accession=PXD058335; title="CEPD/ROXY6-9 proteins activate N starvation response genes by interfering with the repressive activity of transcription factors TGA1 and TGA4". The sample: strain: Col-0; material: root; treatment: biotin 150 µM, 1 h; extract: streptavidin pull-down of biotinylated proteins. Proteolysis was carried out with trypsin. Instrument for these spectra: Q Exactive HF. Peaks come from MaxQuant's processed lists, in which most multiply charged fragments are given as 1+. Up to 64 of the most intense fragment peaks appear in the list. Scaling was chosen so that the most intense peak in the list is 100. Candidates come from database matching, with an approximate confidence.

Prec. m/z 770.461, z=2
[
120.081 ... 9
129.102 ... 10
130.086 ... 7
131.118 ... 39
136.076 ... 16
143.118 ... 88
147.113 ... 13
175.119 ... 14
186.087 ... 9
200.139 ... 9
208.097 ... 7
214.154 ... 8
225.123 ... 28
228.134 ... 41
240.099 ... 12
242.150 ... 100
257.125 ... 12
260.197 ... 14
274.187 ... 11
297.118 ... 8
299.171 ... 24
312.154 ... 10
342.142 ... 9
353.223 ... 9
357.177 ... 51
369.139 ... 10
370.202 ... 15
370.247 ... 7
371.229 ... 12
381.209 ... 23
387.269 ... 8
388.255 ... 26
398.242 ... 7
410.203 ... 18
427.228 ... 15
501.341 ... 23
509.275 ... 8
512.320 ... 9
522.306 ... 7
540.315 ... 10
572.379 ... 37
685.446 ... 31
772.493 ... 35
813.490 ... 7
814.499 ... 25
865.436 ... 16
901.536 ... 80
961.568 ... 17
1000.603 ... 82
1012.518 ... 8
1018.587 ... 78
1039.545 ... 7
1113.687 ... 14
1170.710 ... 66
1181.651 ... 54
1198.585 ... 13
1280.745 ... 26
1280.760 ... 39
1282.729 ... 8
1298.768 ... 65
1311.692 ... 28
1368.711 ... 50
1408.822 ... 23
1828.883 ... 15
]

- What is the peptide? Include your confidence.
  LQQGLVESIAIQIK
Est. probability: 0.99

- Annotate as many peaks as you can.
  129.102 (y1-H2O+) | 130.086 (y1-NH3+) | 147.113 (y1+) | 186.087 (int QG) | 214.154 (a2+) | 225.123 (b2-NH3+) | 242.150 (b2+) | 257.125 (int QQ) | 260.197 (y2+) | 299.171 (int QGL) | 370.247 (y3-H2O+) | 371.229 (y3-NH3+) | 388.255 (y3+) | 398.242 (int QGLV) | 410.203 (b4-NH3+) | 427.228 (b4+) | 501.341 (y4+) | 512.320 (a5+) | 522.306 (b5-H2O+) | 540.315 (b5+) | 572.379 (y5+) | 772.493 (y7+) | 901.536 (y8+) | 1000.603 (y9+) | 1113.687 (y10+) | 1170.710 (y11+) | 1280.760 (y12-H2O+) | 1298.768 (y12+) | 1408.822 (y13-H2O+)

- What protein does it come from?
  Transcription factor TGA3 (TGA3, Q39234), residues 294 to 307 (not unique: other genes encoding it, 4).